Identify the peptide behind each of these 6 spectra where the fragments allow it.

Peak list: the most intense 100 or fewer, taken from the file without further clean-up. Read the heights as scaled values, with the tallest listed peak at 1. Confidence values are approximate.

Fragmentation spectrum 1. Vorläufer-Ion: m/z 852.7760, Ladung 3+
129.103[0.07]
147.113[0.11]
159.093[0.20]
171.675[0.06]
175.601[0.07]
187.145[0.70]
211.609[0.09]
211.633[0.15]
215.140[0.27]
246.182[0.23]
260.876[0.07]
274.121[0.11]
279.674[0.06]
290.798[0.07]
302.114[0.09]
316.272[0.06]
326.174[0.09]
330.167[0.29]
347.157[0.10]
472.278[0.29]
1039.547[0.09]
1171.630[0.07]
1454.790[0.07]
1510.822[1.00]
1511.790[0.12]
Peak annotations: 147.113 = y1, 246.182 = y2, 472.278 = y4, 1510.822 = y13, 215.140 = b2, 330.167 = b3, 129.103 = y1-H2O, 187.145 = a2, 274.121 = int. DW-CO, 302.114 = int. DW, 326.174 = int. PEV, 347.157 = int. ATSS, 159.093 = Imm-W
Assignment: TLDWATSSAIPPHYNFAVLPEVK
Match probability: 90%
Could also be: none found
Modified residues: none
Monoisotopic mass: 2555.3060 Da
Bonds covered: 6 of 22
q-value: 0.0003
Source protein: Quinol oxidase subunit 1 (qoxB, P34956)
Location: 534-556
Taxon: Bacillus subtilis
Neutral mass: 2555.306 Da

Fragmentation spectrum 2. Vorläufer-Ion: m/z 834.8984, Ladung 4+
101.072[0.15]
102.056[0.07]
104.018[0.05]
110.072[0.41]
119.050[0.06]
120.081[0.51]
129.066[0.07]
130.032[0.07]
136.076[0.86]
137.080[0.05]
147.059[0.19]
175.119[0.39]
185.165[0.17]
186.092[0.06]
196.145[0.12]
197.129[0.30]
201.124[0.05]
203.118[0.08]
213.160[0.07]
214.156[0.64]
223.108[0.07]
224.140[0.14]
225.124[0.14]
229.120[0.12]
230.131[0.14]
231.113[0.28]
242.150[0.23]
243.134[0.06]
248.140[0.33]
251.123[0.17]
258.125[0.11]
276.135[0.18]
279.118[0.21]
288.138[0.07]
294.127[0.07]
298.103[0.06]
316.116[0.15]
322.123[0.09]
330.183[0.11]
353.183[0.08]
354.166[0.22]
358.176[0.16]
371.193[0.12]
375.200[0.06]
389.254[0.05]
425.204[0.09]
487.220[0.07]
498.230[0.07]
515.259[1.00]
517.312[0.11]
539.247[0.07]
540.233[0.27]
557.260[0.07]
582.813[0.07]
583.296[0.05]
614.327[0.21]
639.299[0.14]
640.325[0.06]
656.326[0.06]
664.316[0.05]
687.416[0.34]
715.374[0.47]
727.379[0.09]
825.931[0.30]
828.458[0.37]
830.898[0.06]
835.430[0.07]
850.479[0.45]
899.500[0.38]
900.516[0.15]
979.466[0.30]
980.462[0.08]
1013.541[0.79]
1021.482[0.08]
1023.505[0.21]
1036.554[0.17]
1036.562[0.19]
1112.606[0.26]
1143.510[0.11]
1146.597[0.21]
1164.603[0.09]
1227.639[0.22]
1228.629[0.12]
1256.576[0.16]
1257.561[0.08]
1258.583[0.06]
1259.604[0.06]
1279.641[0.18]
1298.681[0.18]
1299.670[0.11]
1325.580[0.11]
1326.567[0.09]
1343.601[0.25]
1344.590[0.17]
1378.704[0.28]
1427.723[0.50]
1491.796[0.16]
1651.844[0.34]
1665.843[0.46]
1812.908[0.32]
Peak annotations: 175.119 = y1, 515.259 = y4, 614.327 = y5, 715.374 = y6, 828.458 = y7, 899.500 = y8, 1036.554 = y9, 582.813 = y10^2+, 1279.641 = y11, 640.325 = y11^2+, 1378.704 = y12, 1491.796 = y13, 1665.843 = y14, 1812.908 = y15, 276.135 = b2, 375.200 = b3, 498.230 = y4-NH3, 1146.597 = y10-H2O, 258.125 = b2-H2O, 358.176 = b3-NH3, 487.220 = b4-NH3, 727.379 = b6-H2O, 979.466 = b8-H2O, 1143.510 = b9-NH3, 1256.576 = b10-H2O, 1257.561 = b10-NH3, 1343.601 = b11-H2O, 101.072 = a1, 248.140 = a2, 185.165 = int. IV-CO, 197.129 = int. VP, 201.124 = int. TV, 213.160 = int. IV, 214.156 = int. LQ-CO, 225.124 = int. EL-H2O, 229.120 = int. VE, 242.150 = int. LQ, 243.134 = int. EL, 288.138 = int. C[+71.0371]I, 294.127 = int. FC[+71.0371]-CO, 322.123 = int. FC[+71.0371], 353.183 = int. ELQ-H2O, 371.193 = int. ELQ, 102.056 = Imm-E, 110.072 = Imm-H, 120.081 = Imm-F, 136.076 = Imm-Y, 137.080 = Imm-Y 13C, 980.462 = b8-H2O 13C
Assignment: QFVELQHDYNSYFC[+71.0371]IVDQHAITVPQDR
Match probability: 90%
Could also be: none found
Source protein: Tryptophan--tRNA ligase (trpS, P21656)
Location: 26-52
Taxon: Bacillus subtilis
Neutral mass: 3335.564 Da

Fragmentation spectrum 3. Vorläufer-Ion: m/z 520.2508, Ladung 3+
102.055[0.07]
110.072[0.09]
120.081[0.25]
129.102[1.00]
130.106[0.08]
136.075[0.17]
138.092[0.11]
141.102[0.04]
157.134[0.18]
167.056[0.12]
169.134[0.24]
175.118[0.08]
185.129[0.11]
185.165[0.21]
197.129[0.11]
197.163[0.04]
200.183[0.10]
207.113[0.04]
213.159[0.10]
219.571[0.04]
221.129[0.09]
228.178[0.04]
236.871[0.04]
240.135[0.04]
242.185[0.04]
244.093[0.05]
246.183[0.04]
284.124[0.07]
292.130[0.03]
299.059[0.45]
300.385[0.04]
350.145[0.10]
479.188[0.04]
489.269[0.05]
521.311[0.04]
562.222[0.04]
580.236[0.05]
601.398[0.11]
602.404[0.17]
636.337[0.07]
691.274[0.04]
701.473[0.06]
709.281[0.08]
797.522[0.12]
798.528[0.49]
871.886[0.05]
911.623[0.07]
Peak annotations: 246.183 = y2, 489.269 = y4, 636.337 = y5, 350.145 = b3, 479.188 = b4, 580.236 = b5, 709.281 = b6, 129.102 = y1-H2O, 562.222 = b5-H2O, 691.274 = b6-H2O, 102.055 = Imm-E, 110.072 = Imm-H, 120.081 = Imm-F, 130.106 = y1-H2O 13C
Assignment: (pyro)-QTHETELTFDQVK
Match probability: 99%
Could also be: none found
Modified residues: cyclisation to pyroglutamate on the N-terminus
Monoisotopic mass: 1557.7311 Da
Bonds covered: 7 of 12
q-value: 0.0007
Source protein: RNA polymerase sigma factor SigA (sigA, P06224)
Location: 5-17
Taxon: Bacillus subtilis
Neutral mass: 1557.731 Da

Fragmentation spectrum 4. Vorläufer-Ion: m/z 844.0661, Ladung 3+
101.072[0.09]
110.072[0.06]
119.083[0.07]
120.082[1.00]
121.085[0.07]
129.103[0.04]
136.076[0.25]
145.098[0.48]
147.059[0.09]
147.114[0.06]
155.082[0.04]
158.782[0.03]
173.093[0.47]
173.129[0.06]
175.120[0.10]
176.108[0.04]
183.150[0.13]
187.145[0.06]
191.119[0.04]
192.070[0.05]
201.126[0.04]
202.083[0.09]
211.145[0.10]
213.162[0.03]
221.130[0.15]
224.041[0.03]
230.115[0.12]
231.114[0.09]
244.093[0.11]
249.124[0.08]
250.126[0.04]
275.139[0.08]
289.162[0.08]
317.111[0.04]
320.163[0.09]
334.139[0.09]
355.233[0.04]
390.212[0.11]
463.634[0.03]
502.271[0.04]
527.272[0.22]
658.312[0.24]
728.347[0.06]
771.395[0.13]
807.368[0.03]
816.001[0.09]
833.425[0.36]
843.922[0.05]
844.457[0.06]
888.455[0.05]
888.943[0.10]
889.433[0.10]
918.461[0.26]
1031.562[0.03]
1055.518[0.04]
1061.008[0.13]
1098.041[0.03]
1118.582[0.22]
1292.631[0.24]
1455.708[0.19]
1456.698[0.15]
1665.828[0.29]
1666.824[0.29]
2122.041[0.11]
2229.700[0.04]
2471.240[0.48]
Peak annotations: 175.120 = y1, 289.162 = y2, 390.212 = y3, 527.272 = y4, 658.312 = y5, 771.395 = y6, 918.461 = y7, 1031.562 = y8, 1118.582 = y9, 1292.631 = y10, 1455.708 = y11, 728.347 = y11^2+, 1665.828 = y13, 833.425 = y13^2+, 173.093 = b2, 320.163 = b3, 888.455 = y14-H2O^2+, 888.943 = y14-NH3^2+, 155.082 = b2-H2O, 145.098 = a2, 173.129 = int. SL-CO, 183.150 = int. PI-CO, 201.126 = int. SL, 202.083 = int. SN, 211.145 = int. PI, 221.130 = int. FT-CO, 231.114 = int. FT-H2O, 244.093 = int. DQ, 249.124 = int. FT, 317.111 = int. SND, 502.271 = int. QPIY, 101.072 = Imm-Q, 110.072 = Imm-H, 120.082 = Imm-F, 136.076 = Imm-Y, 121.085 = Imm-F 13C, 1666.824 = y13 13C
Assignment: TAFTSNDQPIYC[+71.0371]SLFLMHTNR
Match probability: 90%
Could also be: none found
Source protein: Uncharacterized HTH-type transcriptional regulator YurK (yurK, O32152)
Location: 212-232
Taxon: Bacillus subtilis
Neutral mass: 2529.176 Da

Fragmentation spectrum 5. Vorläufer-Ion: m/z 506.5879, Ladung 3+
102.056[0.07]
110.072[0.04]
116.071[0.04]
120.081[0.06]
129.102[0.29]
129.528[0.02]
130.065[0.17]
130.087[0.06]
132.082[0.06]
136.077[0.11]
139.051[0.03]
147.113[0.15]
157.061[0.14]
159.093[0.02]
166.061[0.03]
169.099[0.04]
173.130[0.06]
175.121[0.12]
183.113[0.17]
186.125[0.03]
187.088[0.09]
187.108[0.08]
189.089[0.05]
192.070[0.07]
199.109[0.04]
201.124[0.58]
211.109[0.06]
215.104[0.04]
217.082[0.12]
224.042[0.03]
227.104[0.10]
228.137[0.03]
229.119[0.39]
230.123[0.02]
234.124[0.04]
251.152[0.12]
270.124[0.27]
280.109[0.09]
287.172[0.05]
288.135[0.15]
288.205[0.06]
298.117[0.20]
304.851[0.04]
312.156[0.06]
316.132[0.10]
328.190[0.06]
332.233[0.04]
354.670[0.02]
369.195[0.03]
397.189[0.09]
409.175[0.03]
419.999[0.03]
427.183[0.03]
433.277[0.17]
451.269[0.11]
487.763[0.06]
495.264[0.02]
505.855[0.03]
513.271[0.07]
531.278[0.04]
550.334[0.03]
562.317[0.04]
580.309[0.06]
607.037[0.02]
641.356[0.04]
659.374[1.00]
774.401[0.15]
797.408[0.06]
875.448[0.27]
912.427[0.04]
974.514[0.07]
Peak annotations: 147.113 = y1, 332.233 = y3, 433.277 = y4, 562.317 = y5, 659.374 = y6, 774.401 = y7, 875.448 = y8, 974.514 = y9, 487.763 = y9^2+, 316.132 = b2, 129.102 = y1-H2O, 130.087 = y1-NH3, 641.356 = y6-H2O, 298.117 = b2-H2O, 397.189 = b3-H2O, 102.056 = a1, 288.135 = a2, 287.172 = int. TGK, 328.190 = int. VEV, 513.271 = int. PETGK, 159.093 = Imm-W
Assignment: EWVEVTDPETGKK
Match probability: 99%
Could also be: none found
Modified residues: none
Monoisotopic mass: 1516.7409 Da
Bonds covered: 9 of 12
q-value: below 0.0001
Source protein: Leucine--tRNA ligase (leuS, P36430)
Location: 470-482
Taxon: Bacillus subtilis
Neutral mass: 1516.742 Da

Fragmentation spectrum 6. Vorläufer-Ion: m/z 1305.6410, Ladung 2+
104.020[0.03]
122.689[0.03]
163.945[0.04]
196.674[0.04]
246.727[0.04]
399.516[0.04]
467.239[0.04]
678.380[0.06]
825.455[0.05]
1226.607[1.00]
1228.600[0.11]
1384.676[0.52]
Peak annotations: 1226.607 = y10, 1384.676 = b12
Assignment: GLYLIPDYHNPTTSFMSVENRR
Match probability: 60%
Could also be: none found
Neutral mass: 2609.267 Da

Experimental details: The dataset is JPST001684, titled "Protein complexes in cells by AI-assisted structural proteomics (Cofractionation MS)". The sample is from Bacillus subtilis subsp. subtilis str. 168. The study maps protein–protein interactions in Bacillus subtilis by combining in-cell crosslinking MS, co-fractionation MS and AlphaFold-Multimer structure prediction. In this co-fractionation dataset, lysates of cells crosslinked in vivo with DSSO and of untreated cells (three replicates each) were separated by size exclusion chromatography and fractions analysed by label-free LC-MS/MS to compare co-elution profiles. Digestion of the proteins employed trypsin. Acquisition instrument: Q Exactive.